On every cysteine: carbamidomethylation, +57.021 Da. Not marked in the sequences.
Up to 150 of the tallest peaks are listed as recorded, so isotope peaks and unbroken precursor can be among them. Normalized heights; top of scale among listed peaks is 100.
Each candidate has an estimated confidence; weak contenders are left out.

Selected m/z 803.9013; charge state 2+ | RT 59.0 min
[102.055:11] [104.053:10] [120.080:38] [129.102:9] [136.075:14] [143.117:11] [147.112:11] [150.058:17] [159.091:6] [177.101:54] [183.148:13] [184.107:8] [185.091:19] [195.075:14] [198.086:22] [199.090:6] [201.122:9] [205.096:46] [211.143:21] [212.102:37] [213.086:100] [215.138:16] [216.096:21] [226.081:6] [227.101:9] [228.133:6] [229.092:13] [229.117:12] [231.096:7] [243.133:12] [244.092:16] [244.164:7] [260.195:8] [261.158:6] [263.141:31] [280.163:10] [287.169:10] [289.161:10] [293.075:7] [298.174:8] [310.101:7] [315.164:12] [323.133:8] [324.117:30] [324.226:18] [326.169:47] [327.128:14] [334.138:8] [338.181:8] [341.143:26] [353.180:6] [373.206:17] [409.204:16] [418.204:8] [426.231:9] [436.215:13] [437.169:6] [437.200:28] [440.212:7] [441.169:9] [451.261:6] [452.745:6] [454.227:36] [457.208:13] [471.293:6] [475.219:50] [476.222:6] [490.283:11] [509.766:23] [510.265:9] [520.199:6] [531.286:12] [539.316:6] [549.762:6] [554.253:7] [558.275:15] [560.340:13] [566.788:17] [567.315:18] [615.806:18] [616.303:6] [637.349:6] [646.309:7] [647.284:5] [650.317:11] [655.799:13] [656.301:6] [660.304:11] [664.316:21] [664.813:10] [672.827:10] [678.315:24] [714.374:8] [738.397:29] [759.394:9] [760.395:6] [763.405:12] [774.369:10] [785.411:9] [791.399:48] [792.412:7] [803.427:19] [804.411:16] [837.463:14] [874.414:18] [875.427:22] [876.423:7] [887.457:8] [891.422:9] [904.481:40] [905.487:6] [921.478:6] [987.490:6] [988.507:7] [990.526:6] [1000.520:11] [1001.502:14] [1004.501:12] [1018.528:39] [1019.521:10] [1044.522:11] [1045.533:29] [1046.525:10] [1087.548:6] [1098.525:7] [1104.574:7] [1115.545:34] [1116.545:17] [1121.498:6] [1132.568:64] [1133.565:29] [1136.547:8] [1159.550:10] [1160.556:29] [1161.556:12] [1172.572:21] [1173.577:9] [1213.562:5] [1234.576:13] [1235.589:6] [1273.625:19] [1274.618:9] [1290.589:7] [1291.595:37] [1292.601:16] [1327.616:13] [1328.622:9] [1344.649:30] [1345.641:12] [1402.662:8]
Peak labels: y1 +M at 150.058; y2 +L at 263.141; y4 +PD at 475.219; b2 +NP at 212.102; b3 +E at 341.143; b4 +I at 454.227; b6 +SH at 678.315; b7 +I at 791.399; b8 +L at 904.481; b8^2+ at 452.745; b9 +N at 1018.528; b9^2+ at 509.766; b10 +N at 1132.568; b10^2+ at 566.788; b12 +PD at 1344.649; b12^2+ at 672.827; y4-H2O at 457.208; b2-NH3 at 195.075; b3-H2O at 323.133; b3-NH3 at 324.117; b4-H2O at 436.215; b4-NH3 at 437.200; b6-H2O at 660.304; b7-NH3 at 774.369; b8-NH3 at 887.457; b9-H2O at 1000.520; b9-NH3 at 1001.502; b10-NH3 at 1115.545; b10-NH3^2+ at 558.275; b12-NH3 at 1327.616; b12-NH3^2+ at 664.316; a2 at 184.107; a4 at 426.231; a6 at 650.317; a7 at 763.405; a9 at 990.526; a10 at 1104.574; int. PD-CO at 185.091; int. IS at 201.122; int. PD at 213.086; int. EI-CO at 215.138; int. PE at 227.101; int. LN at 228.133; int. NN at 229.092; int. DL at 229.117; int. EI at 243.133; int. PDL at 326.169; int. NPD at 327.128; int. ISH at 338.181; int. NPDL at 440.212; int. NNPD at 441.169; int. ISHI at 451.261; imm. E at 102.055; imm. M at 104.053; y4 13C at 476.222; b9^2+ 13C at 510.265; b12-NH3^2+ 13C at 664.813; b8 13C at 905.487; b10-NH3 13C at 1116.545; b10 13C at 1133.565; b12-NH3 13C at 1328.622; b12 13C at 1345.641
Proposed sequence: NPEISHILNNPDLM, probability 0.99
Chemical formula: C69H111N19O23S
Mass error: +3.7 ppm
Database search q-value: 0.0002
Source protein: Ubiquilin (LOC116300096, A0A6P8IDY6)
Location: 194-207
Specificity: one end was not made by the enzyme

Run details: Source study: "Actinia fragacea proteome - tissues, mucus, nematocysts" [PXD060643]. Sample: Actinia fragacea. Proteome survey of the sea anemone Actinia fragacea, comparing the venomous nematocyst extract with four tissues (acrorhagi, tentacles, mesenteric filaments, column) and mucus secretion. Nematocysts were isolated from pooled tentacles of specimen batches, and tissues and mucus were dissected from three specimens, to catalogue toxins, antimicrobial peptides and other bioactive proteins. The digesting enzyme was trypsin. Measurements were performed with Q Exactive HF as the instrument.